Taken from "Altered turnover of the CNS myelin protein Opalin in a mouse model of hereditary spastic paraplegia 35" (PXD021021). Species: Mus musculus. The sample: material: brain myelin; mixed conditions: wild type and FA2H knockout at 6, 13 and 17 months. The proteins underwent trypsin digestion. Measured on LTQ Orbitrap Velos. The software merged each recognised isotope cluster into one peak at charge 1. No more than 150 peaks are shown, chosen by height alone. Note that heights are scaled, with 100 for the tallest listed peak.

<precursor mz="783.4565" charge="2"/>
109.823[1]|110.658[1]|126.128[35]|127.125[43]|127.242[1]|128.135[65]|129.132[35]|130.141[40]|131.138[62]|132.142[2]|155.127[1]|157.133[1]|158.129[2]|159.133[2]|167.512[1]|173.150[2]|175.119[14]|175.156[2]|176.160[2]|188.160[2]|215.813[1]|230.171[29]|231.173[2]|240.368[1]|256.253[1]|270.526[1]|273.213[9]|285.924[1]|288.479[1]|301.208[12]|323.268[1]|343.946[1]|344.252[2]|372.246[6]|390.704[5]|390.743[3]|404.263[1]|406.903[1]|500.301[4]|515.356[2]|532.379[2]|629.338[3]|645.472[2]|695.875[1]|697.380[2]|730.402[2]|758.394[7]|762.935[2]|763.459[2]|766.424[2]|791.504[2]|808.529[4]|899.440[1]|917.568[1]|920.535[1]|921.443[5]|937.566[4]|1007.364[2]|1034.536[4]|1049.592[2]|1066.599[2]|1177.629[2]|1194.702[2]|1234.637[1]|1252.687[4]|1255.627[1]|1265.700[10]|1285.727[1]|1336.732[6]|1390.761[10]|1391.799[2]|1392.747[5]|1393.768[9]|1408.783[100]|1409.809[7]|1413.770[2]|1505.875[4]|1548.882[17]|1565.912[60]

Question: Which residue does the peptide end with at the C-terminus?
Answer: Arginine, written R.

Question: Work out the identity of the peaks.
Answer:
ion	m/z
y1	175.119
y2	532.379
y3	645.472
y4	808.529
y5	937.566
y6	1066.599
y8	1265.700
b1	301.208
b2	372.246
b3	500.301
b4	629.338
b5	758.394
b6	921.443
b7	1034.536
b8	1391.799
y2-NH3	515.356
y4-NH3	791.504
y5-NH3	920.535
y6-NH3	1049.592
y7-NH3	1177.629
a1	273.213
a2	344.252
p	1565.912
int. EYIK(+229.16)	763.459
tag ion	230.171
reporter	126.128
reporter	127.125
reporter	128.135
reporter	129.132
reporter	130.141
reporter	131.138
reporter isotope	132.142
tag ion isotope	231.173

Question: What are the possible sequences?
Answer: (+229.16)-AAQEEYIK(+229.16)R, 99%

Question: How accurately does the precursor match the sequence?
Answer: Calculated m/z 783.4562 implies an error of +0.4 ppm.

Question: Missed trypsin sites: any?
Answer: 1, after K8.